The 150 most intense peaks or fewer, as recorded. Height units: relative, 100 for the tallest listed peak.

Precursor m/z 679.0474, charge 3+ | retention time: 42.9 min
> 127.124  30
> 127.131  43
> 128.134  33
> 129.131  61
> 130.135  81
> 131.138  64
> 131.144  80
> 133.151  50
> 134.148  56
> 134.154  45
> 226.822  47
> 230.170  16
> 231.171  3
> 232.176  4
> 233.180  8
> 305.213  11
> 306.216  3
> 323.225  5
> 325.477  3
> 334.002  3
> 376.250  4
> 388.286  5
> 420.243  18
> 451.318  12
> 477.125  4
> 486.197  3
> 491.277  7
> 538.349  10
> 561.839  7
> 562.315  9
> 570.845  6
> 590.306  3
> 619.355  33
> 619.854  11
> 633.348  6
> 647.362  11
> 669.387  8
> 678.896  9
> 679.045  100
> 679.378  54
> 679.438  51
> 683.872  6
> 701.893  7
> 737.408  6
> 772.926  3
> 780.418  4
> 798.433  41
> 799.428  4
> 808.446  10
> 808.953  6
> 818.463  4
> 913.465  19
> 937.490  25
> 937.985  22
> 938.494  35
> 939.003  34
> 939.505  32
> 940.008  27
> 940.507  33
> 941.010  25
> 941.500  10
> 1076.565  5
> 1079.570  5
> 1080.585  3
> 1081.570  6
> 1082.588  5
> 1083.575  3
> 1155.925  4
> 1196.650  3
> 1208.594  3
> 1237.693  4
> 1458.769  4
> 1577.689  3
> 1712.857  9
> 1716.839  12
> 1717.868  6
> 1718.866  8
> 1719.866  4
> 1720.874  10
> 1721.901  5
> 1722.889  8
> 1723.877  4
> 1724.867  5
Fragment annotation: 451.318 (y1); 538.349 (y2); 669.387 (y3); 798.433 (y4); 913.465 (y5); 701.893 (y7 2+); 737.408 (y8 2+); 772.926 (y9 2+); 808.446 (y10 2+); 420.243 (b1); 491.277 (b2); 562.315 (b3); 633.348 (b4); 561.839 (b6 2+); 1237.693 (b7); 619.355 (b7 2+); 683.872 (b8 2+); 780.418 (y4-H2O); 679.045 (precursor 3+); 305.213 (intact tag); 127.124 (tag reporter); 127.131 (tag reporter); 128.134 (tag reporter); 129.131 (tag reporter); 130.135 (tag reporter); 131.138 (tag reporter); 131.144 (tag reporter); 133.151 (tag reporter); 134.148 (tag reporter); 134.154 (tag reporter); 306.216 (intact tag M+1); 619.854 (b7 2+ M+1); 679.378 (precursor 3+ M+1); 808.953 (y10 2+ M+1)
Sequences that fit:
1. [TMTpro]-DAAAGK[TMTpro]N[Deamidated]EMSK[TMTpro] (99%)
Modifications: a TMTpro tag on the N-terminus, a TMTpro tag on K6, deamidation on N7 and a TMTpro tag on K11; Molecular formula: C68[13C]21H150N16[15N]6O28S; Theoretical neutral mass: 2034.1237 Da; Precursor error: -1.6 ppm; Explained intensity: 63%; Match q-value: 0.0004; Protein: Peptidyl-prolyl cis-trans isomerase (fkpA, Q6MK44); Location: 63-73; Species: Bdellovibrio bacteriovorus; Order not shown by the fragments: G5-K6

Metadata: Protein cleavage by trypsin. Which instrument? Orbitrap Fusion Lumos.